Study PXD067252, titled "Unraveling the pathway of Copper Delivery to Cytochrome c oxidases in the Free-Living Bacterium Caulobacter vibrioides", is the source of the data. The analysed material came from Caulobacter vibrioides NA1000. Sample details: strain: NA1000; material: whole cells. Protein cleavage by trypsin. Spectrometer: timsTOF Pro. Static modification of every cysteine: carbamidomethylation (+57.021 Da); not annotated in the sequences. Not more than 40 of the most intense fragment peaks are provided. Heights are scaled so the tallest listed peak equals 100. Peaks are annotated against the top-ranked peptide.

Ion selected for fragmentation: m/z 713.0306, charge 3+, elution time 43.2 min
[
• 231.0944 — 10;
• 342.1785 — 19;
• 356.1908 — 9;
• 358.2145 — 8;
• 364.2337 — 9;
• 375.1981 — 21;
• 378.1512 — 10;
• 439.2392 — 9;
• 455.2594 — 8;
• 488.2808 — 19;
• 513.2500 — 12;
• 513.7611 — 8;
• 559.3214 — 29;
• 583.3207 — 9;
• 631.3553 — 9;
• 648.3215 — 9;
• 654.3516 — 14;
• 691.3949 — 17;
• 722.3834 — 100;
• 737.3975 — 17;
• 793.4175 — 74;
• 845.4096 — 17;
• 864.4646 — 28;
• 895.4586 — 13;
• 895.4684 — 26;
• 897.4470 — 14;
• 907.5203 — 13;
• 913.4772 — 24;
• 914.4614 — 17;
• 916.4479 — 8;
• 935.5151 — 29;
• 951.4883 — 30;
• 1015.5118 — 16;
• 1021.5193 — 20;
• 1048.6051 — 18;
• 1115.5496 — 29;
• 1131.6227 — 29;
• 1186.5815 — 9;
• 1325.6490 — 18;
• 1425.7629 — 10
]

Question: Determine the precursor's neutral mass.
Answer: 2136.070 Da. Working: subtract the proton mass 1.00728 from the m/z, then multiply by 3.

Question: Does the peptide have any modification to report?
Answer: No modification to report.

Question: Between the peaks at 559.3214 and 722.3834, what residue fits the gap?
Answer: Gap of 163.0620 observed, consistent with residue mass 163.0633 for tyrosine (Y).

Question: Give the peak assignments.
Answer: y3+ +EAR = 375.1981 | y4+ +L = 488.2808 | y5+ +A = 559.3214 | y6+ +Y = 722.3834 | y7+ +A = 793.4175 | y8+ +A = 864.4646 | y9+ +S = 951.4883 | b4+ = 342.1785 | b5+ +L = 455.2594 | b7+ +GA = 583.3207 | b8+ +A = 654.3516 | b11+ +TAS = 913.4772 | b13+ +MA = 1115.5496 | b14+ +A = 1186.5815 | b9-H2O+ = 737.3975 | b11-H2O+ = 895.4586 | internal GGQL = 356.1908

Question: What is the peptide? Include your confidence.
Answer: VGGQLGAATASMAASAAYALEAR
Match confidence: near certain

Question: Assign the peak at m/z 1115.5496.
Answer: The annotation at m/z 1115.5496 is b13+, which stands for the first 13 residues (VGGQLGAATASMA), charge 1+.

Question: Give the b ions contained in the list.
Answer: b4, b5, b7, b8, b11, b13 and b14.

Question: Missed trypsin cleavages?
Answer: None present.